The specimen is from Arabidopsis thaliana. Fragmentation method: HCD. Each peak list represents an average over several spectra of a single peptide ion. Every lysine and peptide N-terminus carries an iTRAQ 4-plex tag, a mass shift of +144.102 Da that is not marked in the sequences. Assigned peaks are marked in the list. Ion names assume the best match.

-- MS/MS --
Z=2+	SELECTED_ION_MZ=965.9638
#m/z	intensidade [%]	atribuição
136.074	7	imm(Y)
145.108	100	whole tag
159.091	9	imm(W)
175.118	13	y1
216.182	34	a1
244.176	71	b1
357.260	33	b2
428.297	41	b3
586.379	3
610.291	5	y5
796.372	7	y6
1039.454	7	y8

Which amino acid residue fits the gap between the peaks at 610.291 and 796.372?
The difference is 186.081, which corresponds to tryptophan (W), residue mass 186.079.

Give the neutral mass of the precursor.
The value is 1929.913 Da, the product of (m/z − 1.00728) and 2.

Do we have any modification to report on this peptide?
No, nothing to report.

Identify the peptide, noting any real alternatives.
VIAWYDNEWGYSQR - confident, 99%

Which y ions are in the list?
y1, y5, y6 and y8.

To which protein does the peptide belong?
Glyceraldehyde-3-phosphate dehydrogenase GAPA1, chloroplastic (GAPA1, P25856), residues 370 to 383; the same sequence is also encoded elsewhere (other genes: 1).